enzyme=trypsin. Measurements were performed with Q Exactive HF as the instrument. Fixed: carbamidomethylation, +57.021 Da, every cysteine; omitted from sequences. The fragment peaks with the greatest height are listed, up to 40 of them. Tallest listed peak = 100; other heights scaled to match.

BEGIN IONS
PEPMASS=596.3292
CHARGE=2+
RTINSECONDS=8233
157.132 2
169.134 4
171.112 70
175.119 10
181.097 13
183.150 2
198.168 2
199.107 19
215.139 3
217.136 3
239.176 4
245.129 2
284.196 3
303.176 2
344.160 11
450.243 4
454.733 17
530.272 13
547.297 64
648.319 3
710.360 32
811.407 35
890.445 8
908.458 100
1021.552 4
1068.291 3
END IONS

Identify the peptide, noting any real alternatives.
1) VALPTYPFQR | 99%

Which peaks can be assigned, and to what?
ion	m/z
y1	175.119
y2	303.176
y3	450.243
y4	547.297
y5	710.360
y6	811.407
y7	908.458
y7++	454.733
y8	1021.552
b2	171.112
b3	284.196
y4-NH3	530.272
y7-H2O	890.445
internal PT-H2O	181.097
internal PT	199.107
internal PF	245.129

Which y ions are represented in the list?
y1, y2, y3, y4, y5, y6, y7 and y8.

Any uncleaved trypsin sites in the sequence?
None were missed.

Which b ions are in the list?
b2 and b3.

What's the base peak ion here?
The peak at m/z 908.458 is y7: the last 7 residues (PTYPFQR), charge 1+.